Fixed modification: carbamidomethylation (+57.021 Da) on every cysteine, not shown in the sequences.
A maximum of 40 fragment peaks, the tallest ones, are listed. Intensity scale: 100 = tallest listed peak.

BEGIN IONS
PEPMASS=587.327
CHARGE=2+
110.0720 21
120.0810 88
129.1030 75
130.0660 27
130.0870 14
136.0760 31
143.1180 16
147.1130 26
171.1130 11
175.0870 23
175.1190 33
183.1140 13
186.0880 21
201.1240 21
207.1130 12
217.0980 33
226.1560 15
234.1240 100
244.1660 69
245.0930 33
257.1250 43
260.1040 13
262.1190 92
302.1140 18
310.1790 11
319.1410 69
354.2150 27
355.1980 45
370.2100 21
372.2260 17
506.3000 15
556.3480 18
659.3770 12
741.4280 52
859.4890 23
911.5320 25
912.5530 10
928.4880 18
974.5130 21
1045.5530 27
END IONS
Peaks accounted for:
- y1, 175.1190
- y5, 659.3770
- y7, 859.4890
- y8, 974.5130
- y9, 1045.5530
- b2-NH3, 183.1140
Suggested sequence: KADSLEEIIR (90%)
Mods: none | Molecular formula: C50H88N14O18 | Calculated mass: 1172.6401 Da | Explained intensity: 10% | Bonds covered: 5 of 9 | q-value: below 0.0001 | From protein: U2 small nuclear ribonucleoprotein A' (lea-1, Q7S9P4) | Neutral mass: 1172.639 Da | Order not shown by the fragments: S4-L5, E6-I9

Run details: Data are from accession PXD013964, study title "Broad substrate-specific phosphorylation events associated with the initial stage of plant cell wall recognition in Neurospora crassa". Organism(s): Neurospora crassa. Sample conditions: strain: FGSC 2489; genotype: wild type; medium: Vogel's salts, pre-grown on 2% sucrose; treatment: cellobiose; dose: 0.5%; time: 2 minute. Digestion protease: trypsin. The instrument was Q Exactive.